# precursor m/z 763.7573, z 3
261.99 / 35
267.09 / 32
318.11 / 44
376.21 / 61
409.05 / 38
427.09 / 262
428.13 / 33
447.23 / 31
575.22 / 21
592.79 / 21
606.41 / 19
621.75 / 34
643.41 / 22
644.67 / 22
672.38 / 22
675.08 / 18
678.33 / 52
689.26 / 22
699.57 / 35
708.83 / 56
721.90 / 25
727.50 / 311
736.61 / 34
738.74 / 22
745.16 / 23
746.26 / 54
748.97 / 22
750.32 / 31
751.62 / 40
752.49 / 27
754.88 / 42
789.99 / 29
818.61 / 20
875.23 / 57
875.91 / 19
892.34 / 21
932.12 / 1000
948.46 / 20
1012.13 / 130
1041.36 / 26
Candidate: [+229.1629]-VLTLAAENPFLTHLIC[+57.0215]TF (90%)
Modified residues: a TMT 6/10/11-plex tag on the N-terminus and carbamidomethylation on C16; Chemical formula: C104[13C]4H170N23[15N]O28S; Calculated mass: 2288.2442 Da; Error: +2.6 ppm; Share of listed intensity explained: 66%; Bond coverage: 5 of 17; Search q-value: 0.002; Protein: Protein kinase C delta type (PRKCD, Q05655); Location: 400-417; Organism: Homo sapiens; Termini: one end was not made by the enzyme; Residues whose order the peaks leave open: V1-A5, E7-F10, L11-I15, T17-F18
Annotation:
261.99 / 35 (?)
267.09 / 32 (y2+)
318.11 / 44 (?)
376.21 / 61 (?)
409.05 / 38 (y3-H2O+)
427.09 / 262 (y3+)
428.13 / 33 (y3+ M+1)
447.23 / 31 (?)
575.22 / 21 (?)
592.79 / 21 (?)
606.41 / 19 (?)
621.75 / 34 (?)
643.41 / 22 (b10++)
644.67 / 22 (?)
672.38 / 22 (?)
675.08 / 18 (?)
678.33 / 52 (?)
689.26 / 22 (?)
699.57 / 35 (?)
708.83 / 56 (?)
721.90 / 25 (?)
727.50 / 311 (b5+)
736.61 / 34 (?)
738.74 / 22 (?)
745.16 / 23 (?)
746.26 / 54 (y12++)
748.97 / 22 (?)
750.32 / 31 (?)
751.62 / 40 (?)
752.49 / 27 (?)
754.88 / 42 (?)
789.99 / 29 (?)
818.61 / 20 (?)
875.23 / 57 (?)
875.91 / 19 (?)
892.34 / 21 (?)
932.12 / 1000 (b15++)
948.46 / 20 (?)
1012.13 / 130 (b16++)
1041.36 / 26 (?)

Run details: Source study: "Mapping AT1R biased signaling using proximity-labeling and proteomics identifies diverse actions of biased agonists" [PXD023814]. The sample was obtained from Homo sapiens. Sample details: material: cells (streptavidin-enriched proximity-labeled proteins); genotype: doxycycline-inducible AT1R-APEX overexpression; extract: biotin-streptavidin enrichment; method: TMT multiplexed labeling, Orbitrap. Digest: trypsin. Fragmentation method: CID. Fragment m/z values are accurate only to about 0.5.